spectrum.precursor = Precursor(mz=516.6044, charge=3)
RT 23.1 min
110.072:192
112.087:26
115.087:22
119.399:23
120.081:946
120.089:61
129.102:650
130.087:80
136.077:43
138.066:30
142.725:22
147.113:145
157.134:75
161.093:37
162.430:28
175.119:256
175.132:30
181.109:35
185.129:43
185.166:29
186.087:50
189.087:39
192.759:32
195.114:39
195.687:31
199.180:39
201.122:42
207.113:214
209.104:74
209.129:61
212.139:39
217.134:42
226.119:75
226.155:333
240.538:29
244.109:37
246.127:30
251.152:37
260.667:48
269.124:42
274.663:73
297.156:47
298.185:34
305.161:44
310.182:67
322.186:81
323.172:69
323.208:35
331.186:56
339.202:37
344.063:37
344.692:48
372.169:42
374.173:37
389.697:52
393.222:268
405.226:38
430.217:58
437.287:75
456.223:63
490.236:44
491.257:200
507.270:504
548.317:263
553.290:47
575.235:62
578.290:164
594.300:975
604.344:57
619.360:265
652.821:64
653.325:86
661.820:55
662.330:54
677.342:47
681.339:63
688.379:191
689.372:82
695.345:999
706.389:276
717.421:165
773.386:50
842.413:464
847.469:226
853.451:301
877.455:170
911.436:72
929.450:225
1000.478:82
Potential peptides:
1. KPPPQASFTSNAFR | 99%
PTMs: none; Molecular formula: C70H106N20O20; Calculated mass: 1546.7892 Da; Error: +1.4 ppm; Share of listed intensity explained: 69%; Protein's organism: Homo sapiens; Observed mass: 1546.791 Da; Residues the ladder does not order: K1-P2, P4-Q5
Interpreted peaks: imm. R-17 112.087; imm. F 120.081; internal TS-28 161.093; y1 175.119; internal NA 186.087; internal TS 189.087; internal PP 195.114; b2-17 209.129; internal PQ 226.119; b2 226.155; b5^2+ 274.663; internal PQA 297.156; y2-17 305.161; b6^2+ 310.182; y2 322.186; internal PPQ 323.172; b3 323.208; b7-18^2+ 344.692; y3 393.222; y8-18^2+ 456.223; y4-17 490.236; internal PPPQA 491.257; y4 507.270; b5 548.317; b11^2+ 578.290; y5 594.300; b6 619.360; y12-18^2+ 652.821; y12-17^2+ 653.325; y12^2+ 661.820; y6-18 677.342; b7-18 688.379; b7-17 689.372; y6 695.345; b7 706.389; y7 842.413; b8 853.451; y8-18 911.436; y8 929.450; y9 1000.478

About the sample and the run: Sample: Homo sapiens. The sample: run type: fraction series; strain: Hep3B; material: cells; health: hepatocellular carcinoma; method: Q Exactive, data-dependent LC-MS/MS; fraction: fraction 10. Fragmentation = HCD.